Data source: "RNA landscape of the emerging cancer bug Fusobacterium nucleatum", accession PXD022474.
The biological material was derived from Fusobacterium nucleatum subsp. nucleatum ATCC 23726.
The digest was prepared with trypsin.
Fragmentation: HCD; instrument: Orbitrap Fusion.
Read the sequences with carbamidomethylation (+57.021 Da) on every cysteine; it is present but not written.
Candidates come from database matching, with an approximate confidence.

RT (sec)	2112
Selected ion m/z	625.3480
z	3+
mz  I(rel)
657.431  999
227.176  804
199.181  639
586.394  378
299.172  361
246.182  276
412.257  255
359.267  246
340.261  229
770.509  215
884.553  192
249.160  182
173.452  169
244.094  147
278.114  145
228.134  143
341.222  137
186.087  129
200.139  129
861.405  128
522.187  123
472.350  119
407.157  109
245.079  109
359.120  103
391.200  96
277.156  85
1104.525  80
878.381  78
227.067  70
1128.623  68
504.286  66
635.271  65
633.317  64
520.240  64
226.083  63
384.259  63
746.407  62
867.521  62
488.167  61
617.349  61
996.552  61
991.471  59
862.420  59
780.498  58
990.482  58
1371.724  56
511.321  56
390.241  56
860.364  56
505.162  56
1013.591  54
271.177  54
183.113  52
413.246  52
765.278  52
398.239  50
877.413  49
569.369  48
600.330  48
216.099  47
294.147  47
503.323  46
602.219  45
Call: ILIYNEDENLANILVK
Certainty: 0.99
Chemical formula: C85H140N20O27; Calculated mass: 1873.0197 Da; Share of listed intensity explained: 80%; Cleavages seen: 11 of 15; Neutral mass: 1873.022 Da
Interpreted peaks: 186.087 int AN; 199.181 a2; 200.139 int NL-CO; 216.099 int NE-CO; 226.083 int NE-H2O; 227.067 int ED-H2O; 227.176 b2; 228.134 int NL; 244.094 int NE; 245.079 int ED; 246.182 y2; 249.160 int IY-CO; 277.156 int IY; 278.114 int YN; 299.172 int NLA; 340.261 b3; 359.120 int NED; 359.267 y3; 390.241 int LIY; 391.200 int IYN; 407.157 int YNE; 412.257 int LANI; 472.350 y4; 488.167 int NEDE; 503.323 b4; 504.286 int LIYN; 520.240 int IYNE; 522.187 int YNED; 569.369 y5-NH3; 586.394 y5; 657.431 y6; 746.407 b6; 770.509 y7; 884.553 y8; 990.482 b8; 1104.525 b9; 1128.623 y10; 1371.724 y12